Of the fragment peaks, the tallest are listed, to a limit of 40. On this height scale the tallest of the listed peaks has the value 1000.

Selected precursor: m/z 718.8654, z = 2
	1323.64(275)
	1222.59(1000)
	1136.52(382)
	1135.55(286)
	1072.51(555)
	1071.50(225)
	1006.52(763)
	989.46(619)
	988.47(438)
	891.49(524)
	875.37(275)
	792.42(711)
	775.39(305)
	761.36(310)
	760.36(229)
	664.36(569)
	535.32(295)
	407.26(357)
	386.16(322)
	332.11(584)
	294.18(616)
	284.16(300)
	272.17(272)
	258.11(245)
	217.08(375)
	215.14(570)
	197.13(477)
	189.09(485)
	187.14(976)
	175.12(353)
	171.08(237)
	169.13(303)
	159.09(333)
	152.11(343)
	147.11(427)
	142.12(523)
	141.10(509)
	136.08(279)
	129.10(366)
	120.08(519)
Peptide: LTSEDVQEQIFK
Reliability: confident, 99%
Mods: none
Calculated monoisotopic mass: 1435.7195 Da
Precursor error: -2.2 ppm
Protein's organism: Mytilus edulis
Neutral mass: 1435.716 Da
Order not shown by the fragments: none
Fragment ions:
1222.59,y10
187.14,a2
1006.52,y8
792.42,y6
294.18,y2
332.11,internal SED
215.14,b2
664.36,y5
891.49,y7
120.08,imm. F
189.09,internal TS
197.13,b2-H2O
147.11,y1
217.08,internal SE
129.10,y1-H2O
407.26,y3
386.16,internal QEQ
775.39,y6-NH3
284.16,b3-H2O
535.32,y4
1135.55,y9
1323.64,y11
258.11,internal QE
171.08,internal TS-H2O

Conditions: The origin of the sample is Mytilus edulis. Sample details: material: digestive gland mitochondria; extract: phosphoprotein enrichment; treatment: hypoxia-reoxygenation (10 min anoxia, 15 min reoxygenation). The enzyme used for digestion was trypsin. Analysis was carried out on Q Exactive.